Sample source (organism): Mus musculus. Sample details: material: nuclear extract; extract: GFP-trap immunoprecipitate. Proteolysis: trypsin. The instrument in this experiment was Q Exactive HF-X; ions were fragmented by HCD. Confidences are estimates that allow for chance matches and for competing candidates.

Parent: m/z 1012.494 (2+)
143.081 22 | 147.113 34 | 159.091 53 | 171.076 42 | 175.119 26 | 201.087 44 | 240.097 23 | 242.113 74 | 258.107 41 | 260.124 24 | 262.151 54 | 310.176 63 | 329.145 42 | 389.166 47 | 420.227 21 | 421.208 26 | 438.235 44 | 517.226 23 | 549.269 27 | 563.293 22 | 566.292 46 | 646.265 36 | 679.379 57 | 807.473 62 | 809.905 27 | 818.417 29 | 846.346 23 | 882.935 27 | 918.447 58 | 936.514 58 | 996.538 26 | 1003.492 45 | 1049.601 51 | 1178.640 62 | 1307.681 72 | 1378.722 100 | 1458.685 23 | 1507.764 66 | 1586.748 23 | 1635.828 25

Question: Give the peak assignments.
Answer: y1+ +K = 147.113; y2+ +Y = 310.176; y3+ +Q = 438.235; y4+ +Q = 566.292; y5+ +L = 679.379; y6+ +K = 807.473; y7+ +E = 936.514; y8+ +L = 1049.601; y9+ +E = 1178.640; y10+ +E = 1307.681; y11+ +A = 1378.722; y12+ +E = 1507.764; y13+ +Q = 1635.828; y13++ = 818.417; y14++ +E = 882.935; y15++ +A = 918.447; b3+ +STA = 260.124; b4+ +E = 389.166; b5+ +Q = 517.226; b6+ +E = 646.265; b8+ +AE = 846.346; b13+ = 1458.685; b14+ +Q = 1586.748; y3-H2O+ = 420.227; y3-NH3+ = 421.208; y4-NH3+ = 549.269; y13-NH3++ = 809.905; b2-H2O+ = 171.076; b3-H2O+ = 242.113; prec-H2O++ = 1003.492; internal AE = 201.087; internal EQ-H2O = 240.097; internal EQ = 258.107; internal AEQ = 329.145

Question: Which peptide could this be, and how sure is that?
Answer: STAEQEAEELEKLQQYK, probability 99%

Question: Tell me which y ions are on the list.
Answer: y1, y2, y3, y4, y5, y6, y7, y8, y9, y10, y11, y12, y13, y14 and y15.

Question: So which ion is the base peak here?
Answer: m/z 1378.722 represents y11+, namely the last 11 residues (AEELEKLQQYK), charge 1+.

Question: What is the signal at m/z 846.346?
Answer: The ion observed at m/z 846.346 is b8+. It represents the first 8 residues (STAEQEAE), charge 1+.